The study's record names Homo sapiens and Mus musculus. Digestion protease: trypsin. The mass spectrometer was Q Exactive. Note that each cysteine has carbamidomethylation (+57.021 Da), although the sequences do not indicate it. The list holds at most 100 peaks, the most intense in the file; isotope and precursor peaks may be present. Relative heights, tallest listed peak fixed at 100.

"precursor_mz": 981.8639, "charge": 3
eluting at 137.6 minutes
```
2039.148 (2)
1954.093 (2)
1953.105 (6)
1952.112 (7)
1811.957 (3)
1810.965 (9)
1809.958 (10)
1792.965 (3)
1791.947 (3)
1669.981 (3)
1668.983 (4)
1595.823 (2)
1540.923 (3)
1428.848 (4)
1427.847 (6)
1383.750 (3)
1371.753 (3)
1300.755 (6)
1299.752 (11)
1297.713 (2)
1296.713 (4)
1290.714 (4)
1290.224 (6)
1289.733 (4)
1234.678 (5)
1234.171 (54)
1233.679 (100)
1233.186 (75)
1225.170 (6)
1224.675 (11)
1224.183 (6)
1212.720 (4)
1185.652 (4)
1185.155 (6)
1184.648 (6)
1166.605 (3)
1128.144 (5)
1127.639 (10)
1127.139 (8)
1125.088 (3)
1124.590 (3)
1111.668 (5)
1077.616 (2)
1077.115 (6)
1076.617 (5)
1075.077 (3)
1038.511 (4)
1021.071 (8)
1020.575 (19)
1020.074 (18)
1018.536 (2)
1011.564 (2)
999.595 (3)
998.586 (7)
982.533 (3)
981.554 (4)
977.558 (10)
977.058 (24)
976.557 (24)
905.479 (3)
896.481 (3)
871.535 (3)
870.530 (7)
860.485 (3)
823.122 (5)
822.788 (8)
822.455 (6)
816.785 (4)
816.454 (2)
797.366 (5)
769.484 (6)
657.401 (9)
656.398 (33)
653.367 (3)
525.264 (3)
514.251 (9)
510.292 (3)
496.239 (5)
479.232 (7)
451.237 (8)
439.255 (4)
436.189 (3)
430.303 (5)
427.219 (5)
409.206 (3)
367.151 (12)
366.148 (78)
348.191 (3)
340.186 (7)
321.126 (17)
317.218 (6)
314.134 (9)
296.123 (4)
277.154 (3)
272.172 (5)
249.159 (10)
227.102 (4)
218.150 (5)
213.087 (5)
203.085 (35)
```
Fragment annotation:
* 1233.679 = y(23)++ isotope
* 366.148 = b(3)+
* 1233.186 = y(23)++
* 1234.171 = y(23)++ 2nd isotope
* 203.085 = b(2)+
* 656.398 = y(6)+
* 977.058 = y(18)++ isotope
* 976.557 = y(18)++
* 1020.575 = y(19)++ isotope
* 1020.074 = y(19)++
* 367.151 = b(3)+ isotope
* 1299.752 = y(12)+
* 1224.675 = y(23)-NH3++
* 1127.639 = y(21)++ isotope
* 249.159 = internal-YL-CO
* 977.558 = y(18)++ 2nd isotope
* 314.134 = internal-PDT
* 657.401 = y(6)+ isotope
* 514.251 = internal-PDTLS
* 1127.139 = y(21)++
* 1021.071 = y(19)++ 2nd isotope
* 451.237 = a(4)+
* 479.232 = b(4)+
* 870.530 = y(8)+
* 340.186 = internal-LPE
* 998.586 = y(9)+
* 1952.112 = y(18)+
* 317.218 = y(3)+
* 1290.224 = y(24)++ isotope
* 1300.755 = y(12)+ isotope
* 1427.847 = y(13)+
* 1953.105 = y(18)+ isotope
* 1224.183 = y(23)-H2O++
* 1077.115 = y(20)++ isotope
* 1184.648 = y(22)++
* 1185.155 = y(22)++ isotope
* 1225.170 = y(23)-NH3++ isotope
* 769.484 = y(7)+
* 213.087 = internal-PD
* 1128.144 = y(21)++ 2nd isotope
* 427.219 = internal-LPDT
* 430.303 = y(4)+
* 1234.678 = y(23)++ 3rd isotope
* 1111.668 = y(10)+
* 1076.617 = y(20)++
* 218.150 = y(2)+
* 439.255 = internal-PEIV
* 1289.733 = y(24)++
* 1212.720 = y(11)+
* 1428.848 = y(13)+ isotope
* 227.102 = internal-PE
* 1668.983 = y(15)+
* 296.123 = internal-PDT-H2O
* 1185.652 = y(22)++ 2nd isotope
* 277.154 = internal-YL
* 510.292 = internal-PEIVA
* 525.264 = internal-PADQL
* 1540.923 = y(14)+
* 1669.981 = y(15)+ isotope
* 999.595 = y(9)+ isotope
* 871.535 = y(8)+ isotope
* 1077.616 = y(20)++ 2nd isotope
* 2039.148 = y(19)+
* 1954.093 = y(18)+ 2nd isotope
* 1011.564 = y(19)-NH3++
Best hit: AMYLPDTLSPADQLKSTLQTLPEIVAK
Confidence: almost certain
Formula: C132H219N31O42S
Error: +0.8 ppm
Explained intensity: 84%
Bonds covered: 21 of 26
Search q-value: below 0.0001
Measured neutral mass: 2942.570 Da